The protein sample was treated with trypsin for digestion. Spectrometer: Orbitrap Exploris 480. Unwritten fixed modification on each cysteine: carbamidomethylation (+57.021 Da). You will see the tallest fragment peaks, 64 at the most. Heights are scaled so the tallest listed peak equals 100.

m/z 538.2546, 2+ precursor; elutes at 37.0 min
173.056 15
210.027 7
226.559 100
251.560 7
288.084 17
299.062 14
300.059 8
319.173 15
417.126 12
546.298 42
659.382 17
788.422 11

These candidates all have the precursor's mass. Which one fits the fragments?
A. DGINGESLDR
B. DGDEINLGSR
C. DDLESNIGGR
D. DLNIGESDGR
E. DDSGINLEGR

The answer is DGDEINLGSR, option B. Matches among the b and y ions: 1 for A, 7 for B, 0 for C, 0 for D and 0 for E.

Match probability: 0.99
Peak labels:
| m/z | ion |
|---|---|
| 319.173 | y3 |
| 546.298 | y5 |
| 659.382 | y6 |
| 788.422 | y7 |
| 173.056 | b2 |
| 288.084 | b3 |
| 417.126 | b4 |